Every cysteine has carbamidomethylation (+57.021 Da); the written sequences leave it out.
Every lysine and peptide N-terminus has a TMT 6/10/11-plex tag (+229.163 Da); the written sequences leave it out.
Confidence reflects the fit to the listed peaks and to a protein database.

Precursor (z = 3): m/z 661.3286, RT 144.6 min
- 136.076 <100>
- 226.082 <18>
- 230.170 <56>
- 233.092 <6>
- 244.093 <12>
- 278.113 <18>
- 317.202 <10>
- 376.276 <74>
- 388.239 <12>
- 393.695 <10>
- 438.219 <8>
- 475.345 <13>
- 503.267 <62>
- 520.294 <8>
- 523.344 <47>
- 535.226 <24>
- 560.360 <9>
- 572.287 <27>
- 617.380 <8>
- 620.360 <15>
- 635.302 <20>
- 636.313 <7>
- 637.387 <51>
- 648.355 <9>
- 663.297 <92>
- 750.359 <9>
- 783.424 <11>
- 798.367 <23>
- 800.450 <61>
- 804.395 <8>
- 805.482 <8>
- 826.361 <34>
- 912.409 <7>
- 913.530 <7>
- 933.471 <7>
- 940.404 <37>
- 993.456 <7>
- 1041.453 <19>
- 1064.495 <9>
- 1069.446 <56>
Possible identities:
* SADCYNEIYNFK: 0.99
Chemical formula: C83[13C]8H134N18[15N]2O27S
Mass error: -0.9 ppm
Protein match: Transmembrane protein 87A (TMEM87A, Q8NBN3)
Species: Homo sapiens
Annotation: 136.076 [immonium Y], 226.082 [internal-NE-H2O], 230.170 [intact tag], 244.093 [internal-NE], 278.113 [internal-YN], 317.202 [b1], 376.276 [y1], 388.239 [b2], 503.267 [b3], 523.344 [y2], 620.360 [y3-NH3], 635.302 [a4], 637.387 [y3], 663.297 [b4], 783.424 [y4-NH3], 798.367 [a5], 800.450 [y4], 826.361 [b5], 912.409 [a6], 913.530 [y5], 940.404 [b6], 1041.453 [a7], 1069.446 [b7]

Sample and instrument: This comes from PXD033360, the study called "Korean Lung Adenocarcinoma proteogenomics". The biological source of the sample is Homo sapiens. Experimental condition: material: lung tissue; clinical group: never-smoker lung adenocarcinoma without EGFR or ALK alteration; extract: tryptic peptides, high-pH reversed-phase fraction, global proteome; fraction: 10. Digestion protease: trypsin. Instrument: Q Exactive; fragmentation: HCD.